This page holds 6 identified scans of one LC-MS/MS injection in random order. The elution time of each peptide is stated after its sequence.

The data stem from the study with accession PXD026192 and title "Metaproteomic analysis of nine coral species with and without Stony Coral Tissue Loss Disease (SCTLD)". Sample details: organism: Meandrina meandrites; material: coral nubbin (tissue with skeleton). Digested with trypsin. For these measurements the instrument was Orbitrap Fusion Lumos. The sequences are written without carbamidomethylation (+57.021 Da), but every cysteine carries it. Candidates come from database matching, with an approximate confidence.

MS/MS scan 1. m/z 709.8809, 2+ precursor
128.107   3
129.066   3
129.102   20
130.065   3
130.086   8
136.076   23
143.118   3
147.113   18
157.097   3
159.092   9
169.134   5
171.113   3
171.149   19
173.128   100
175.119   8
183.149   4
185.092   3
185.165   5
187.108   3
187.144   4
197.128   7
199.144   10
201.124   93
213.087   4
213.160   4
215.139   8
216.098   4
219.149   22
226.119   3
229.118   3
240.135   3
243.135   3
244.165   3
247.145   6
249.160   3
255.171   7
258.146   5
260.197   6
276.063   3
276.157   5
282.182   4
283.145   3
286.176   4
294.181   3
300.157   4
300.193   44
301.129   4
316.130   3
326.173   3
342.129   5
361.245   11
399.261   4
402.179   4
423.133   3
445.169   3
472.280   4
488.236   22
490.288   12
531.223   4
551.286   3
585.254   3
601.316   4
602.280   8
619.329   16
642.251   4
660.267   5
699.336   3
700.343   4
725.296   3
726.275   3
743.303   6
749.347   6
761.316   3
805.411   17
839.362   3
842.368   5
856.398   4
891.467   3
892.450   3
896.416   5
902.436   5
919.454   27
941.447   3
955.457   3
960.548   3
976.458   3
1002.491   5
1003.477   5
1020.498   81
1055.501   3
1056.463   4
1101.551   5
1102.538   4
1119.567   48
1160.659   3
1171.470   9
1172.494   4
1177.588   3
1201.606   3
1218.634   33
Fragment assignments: 147.113 y1, 260.197 y2, 361.245 y3, 490.288 y4, 619.329 y5, 805.411 y6, 919.454 y7, 1020.498 y8, 1119.567 y9, 1218.634 y10, 201.124 b2, 300.193 b3, 399.261 b4, 129.102 y1-H2O, 130.086 y1-NH3, 472.280 y4-H2O, 601.316 y5-H2O, 1002.491 y8-H2O, 1003.477 y8-NH3, 1101.551 y9-H2O, 1102.538 y9-NH3, 551.286 y9-H2O²⁺, 1201.606 y10-NH3, 282.182 b3-H2O, 173.128 a2, 171.149 internal VV-CO, 185.165 internal IV-CO, 187.144 internal TI-CO, 197.128 internal TI-H2O, 199.144 internal VV, 213.160 internal IV, 215.139 internal TI, 216.098 internal TN, 301.129 internal NW, 316.130 internal WE, 402.179 internal TNW, 445.169 internal WEE, 531.223 internal TNWE, 159.092 immonium W
Rank 1: SIVVTNWEETIK (confidence 99%)
Elution time: 47.7 minutes

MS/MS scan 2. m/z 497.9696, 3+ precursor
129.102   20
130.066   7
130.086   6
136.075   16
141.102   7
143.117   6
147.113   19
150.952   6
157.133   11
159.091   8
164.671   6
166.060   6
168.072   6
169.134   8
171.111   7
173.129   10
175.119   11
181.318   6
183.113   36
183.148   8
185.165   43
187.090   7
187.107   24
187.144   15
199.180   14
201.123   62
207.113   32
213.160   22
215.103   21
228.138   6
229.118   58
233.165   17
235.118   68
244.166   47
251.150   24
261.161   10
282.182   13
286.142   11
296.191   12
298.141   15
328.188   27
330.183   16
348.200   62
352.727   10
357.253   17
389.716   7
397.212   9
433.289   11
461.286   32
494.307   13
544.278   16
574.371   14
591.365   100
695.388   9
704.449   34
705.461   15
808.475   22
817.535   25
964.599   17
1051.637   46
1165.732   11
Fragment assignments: 147.113 y1, 244.166 y2, 357.253 y3, 494.307 y4, 591.365 y5, 704.449 y6, 352.727 y6²⁺, 817.535 y7, 964.599 y8, 1051.637 y9, 229.118 b2, 328.188 b3, 129.102 y1-H2O, 130.086 y1-NH3, 201.123 a2, 461.286 internal ILPH
Rank 1: LDVISFILPHLPK (confidence 99%)
Elution time: 68.1 minutes

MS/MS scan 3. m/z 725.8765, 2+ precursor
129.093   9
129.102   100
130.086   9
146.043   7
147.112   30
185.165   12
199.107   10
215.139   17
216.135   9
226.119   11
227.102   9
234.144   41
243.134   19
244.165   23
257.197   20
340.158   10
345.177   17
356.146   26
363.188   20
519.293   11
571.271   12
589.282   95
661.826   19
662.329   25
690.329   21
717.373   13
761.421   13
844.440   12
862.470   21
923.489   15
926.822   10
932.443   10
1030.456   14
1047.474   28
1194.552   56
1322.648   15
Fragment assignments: 147.112 y1, 234.144 y2, 363.188 y3, 589.282 y5, 690.329 y6, 932.443 y8, 1047.474 y9, 1194.552 y10, 1322.648 y11, 661.826 y11²⁺, 257.197 b2, 519.293 b4, 761.421 b6, 862.470 b7, 129.102 y1-H2O, 130.086 y1-NH3, 216.135 y2-H2O, 345.177 y3-H2O, 571.271 y5-H2O, 1030.456 y9-NH3, 717.373 precursor-NH3²⁺, 199.107 internal TP, 215.139 internal LT, 227.102 internal PE, 243.134 internal EL, 356.146 internal PEE, 662.329 y11²⁺ iso1
Rank 1: KKFDELTPEESK (confidence 99%)
Elution time: 23.6 minutes

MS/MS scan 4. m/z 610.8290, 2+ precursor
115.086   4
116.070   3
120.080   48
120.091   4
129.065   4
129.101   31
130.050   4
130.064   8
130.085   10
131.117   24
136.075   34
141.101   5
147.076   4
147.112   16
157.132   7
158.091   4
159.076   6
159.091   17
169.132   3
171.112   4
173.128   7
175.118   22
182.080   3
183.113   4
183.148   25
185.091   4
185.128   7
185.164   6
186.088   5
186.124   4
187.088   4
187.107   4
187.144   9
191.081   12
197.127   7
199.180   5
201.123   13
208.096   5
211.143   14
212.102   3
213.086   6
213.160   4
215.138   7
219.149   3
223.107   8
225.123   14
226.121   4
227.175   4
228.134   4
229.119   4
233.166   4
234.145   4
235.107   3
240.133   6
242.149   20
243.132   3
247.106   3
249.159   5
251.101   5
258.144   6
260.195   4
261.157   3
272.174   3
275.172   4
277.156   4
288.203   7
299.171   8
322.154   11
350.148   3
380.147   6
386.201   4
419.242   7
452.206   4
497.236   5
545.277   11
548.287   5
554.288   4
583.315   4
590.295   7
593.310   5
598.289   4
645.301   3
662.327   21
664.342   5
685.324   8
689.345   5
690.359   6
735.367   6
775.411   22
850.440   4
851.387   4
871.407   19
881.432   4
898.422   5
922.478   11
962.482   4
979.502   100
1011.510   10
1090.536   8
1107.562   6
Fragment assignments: 175.118 y1, 288.203 y2, 419.242 y3, 548.287 y4, 662.327 y5, 775.411 y6, 922.478 y7, 979.502 y8, 1107.562 y9, 554.288 y9²⁺, 242.149 b2, 299.171 b3, 158.091 y1-NH3, 645.301 y5-NH3, 962.482 y8-NH3, 1090.536 y9-NH3, 545.277 y9-H2O²⁺, 225.123 b2-NH3, 120.080 immonium F
Rank 1: LQGFLNEMLR (confidence 99%)
Elution time: 52.7 minutes

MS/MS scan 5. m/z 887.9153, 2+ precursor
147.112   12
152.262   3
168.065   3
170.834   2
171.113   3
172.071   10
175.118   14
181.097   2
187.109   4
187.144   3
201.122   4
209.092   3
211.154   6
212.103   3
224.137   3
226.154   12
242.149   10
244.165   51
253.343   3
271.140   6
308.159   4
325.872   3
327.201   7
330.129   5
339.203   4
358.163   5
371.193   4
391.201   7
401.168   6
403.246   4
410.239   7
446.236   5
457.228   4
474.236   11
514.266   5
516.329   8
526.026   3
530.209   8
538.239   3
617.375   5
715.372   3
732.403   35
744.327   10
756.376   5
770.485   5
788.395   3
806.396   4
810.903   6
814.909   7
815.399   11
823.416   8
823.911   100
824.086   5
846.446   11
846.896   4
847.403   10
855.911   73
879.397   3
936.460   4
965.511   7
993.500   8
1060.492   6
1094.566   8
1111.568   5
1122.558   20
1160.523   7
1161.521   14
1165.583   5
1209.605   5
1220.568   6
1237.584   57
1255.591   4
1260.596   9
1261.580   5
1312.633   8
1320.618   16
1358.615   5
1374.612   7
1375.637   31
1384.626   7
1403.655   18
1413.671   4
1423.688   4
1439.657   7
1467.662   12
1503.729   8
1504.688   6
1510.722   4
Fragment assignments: 147.112 y1, 244.165 y2, 391.201 y3, 538.239 y4, 403.246 b3, 516.329 b4, 617.375 b5, 732.403 b6, 846.446 b7, 1122.558 b9, 1237.584 b10, 1384.626 b11, 226.154 y2-H2O, 327.201 y3-CH4SO, 474.236 y4-CH4SO, 715.372 b6-NH3, 1220.568 b10-NH3, 1320.618 b11-CH4SO, 1467.662 b12-CH4SO, 1094.566 a9, 855.911 precursor-CH4SO²⁺, 879.397 precursor-NH3²⁺
Rank 1: RVFITDNFEDM[Oxidation]M[Oxidation]PK (confidence 99%)
Elution time: 37.5 minutes

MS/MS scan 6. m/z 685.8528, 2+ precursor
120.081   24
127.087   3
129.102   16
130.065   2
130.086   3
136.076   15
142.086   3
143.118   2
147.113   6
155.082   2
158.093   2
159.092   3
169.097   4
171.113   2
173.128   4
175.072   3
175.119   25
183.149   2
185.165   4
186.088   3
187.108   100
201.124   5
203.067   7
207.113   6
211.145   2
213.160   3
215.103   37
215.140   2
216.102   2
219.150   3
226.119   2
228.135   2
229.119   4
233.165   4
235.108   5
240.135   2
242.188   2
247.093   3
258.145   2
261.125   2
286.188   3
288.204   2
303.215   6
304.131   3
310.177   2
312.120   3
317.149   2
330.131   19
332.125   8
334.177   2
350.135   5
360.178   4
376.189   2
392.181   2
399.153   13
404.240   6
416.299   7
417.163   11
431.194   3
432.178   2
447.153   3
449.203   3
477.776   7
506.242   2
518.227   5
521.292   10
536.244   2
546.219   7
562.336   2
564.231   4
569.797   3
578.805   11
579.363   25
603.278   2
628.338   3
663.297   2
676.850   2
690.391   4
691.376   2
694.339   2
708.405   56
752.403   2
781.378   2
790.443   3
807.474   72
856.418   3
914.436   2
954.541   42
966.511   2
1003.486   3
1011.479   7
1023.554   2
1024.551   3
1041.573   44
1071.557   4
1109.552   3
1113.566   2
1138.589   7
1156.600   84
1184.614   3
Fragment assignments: 175.119 y1, 303.215 y2, 416.299 y3, 579.363 y4, 807.474 y6, 404.240 y6²⁺, 954.541 y7, 477.776 y7²⁺, 1041.573 y8, 521.292 y8²⁺, 1156.600 y9, 578.805 y9²⁺, 628.338 y10²⁺, 215.103 b2, 330.131 b3, 417.163 b4, 564.231 b5, 158.093 y1-NH3, 286.188 y2-NH3, 562.336 y4-NH3, 790.443 y6-NH3, 1024.551 y8-NH3, 1138.589 y9-H2O, 569.797 y9-H2O²⁺, 312.120 b3-H2O, 399.153 b4-H2O, 546.219 b5-H2O, 187.108 a2, 676.850 precursor-H2O²⁺, 175.072 internal DS-CO, 201.124 internal ID-CO, 203.067 internal DS, 207.113 internal SF-CO, 229.119 internal ID, 235.108 internal SF, 242.188 internal LK, 332.125 internal DSF-H2O, 350.135 internal DSF, 376.189 internal FID, 392.181 internal IDY, 449.203 internal VDSF, 120.081 immonium F, 136.076 immonium Y
Rank 1: DVDSFIDYLKR (confidence 99%)
Elution time: 50.2 minutes